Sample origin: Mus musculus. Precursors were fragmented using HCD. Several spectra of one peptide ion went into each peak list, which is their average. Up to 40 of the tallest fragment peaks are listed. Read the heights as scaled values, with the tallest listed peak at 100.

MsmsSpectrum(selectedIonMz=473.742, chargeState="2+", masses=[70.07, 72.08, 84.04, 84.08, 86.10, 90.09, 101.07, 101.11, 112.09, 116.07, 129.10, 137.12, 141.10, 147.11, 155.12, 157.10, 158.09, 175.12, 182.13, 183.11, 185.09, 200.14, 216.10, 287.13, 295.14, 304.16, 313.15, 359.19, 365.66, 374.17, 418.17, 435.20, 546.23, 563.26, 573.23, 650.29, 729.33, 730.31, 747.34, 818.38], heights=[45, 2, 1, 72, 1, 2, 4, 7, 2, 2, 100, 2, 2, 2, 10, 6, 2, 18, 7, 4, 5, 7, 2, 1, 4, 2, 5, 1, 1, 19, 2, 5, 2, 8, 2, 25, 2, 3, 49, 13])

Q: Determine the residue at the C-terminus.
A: R, arginine.

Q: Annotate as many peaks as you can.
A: imm P (70.07), imm E-H2O (84.04), imm K-NH3 (84.08), imm Q (101.07), a1 (101.11), imm R-NH3 (112.09), internal-PS-CO (157.10), y1-NH3 (158.09), y1 (175.12), b2-H2O (182.13), b2-NH3 (183.11), internal-PS (185.09), b2 (200.14), internal-SQ (216.10), y2-NH3 (287.13), internal-PSQ-H2O (295.14), y2 (304.16), internal-PSQ (313.15), y6-NH3²⁺ (365.66), y6²⁺ (374.17), y3-NH3 (418.17), y3 (435.20), y4-NH3 (546.23), y4 (563.26), internal-PSQME (573.23), y5 (650.29), y6-H2O (729.33), y6-NH3 (730.31), y6 (747.34), y7 (818.38)

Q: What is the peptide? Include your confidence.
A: KAPSQMER
Estimated probability: 99%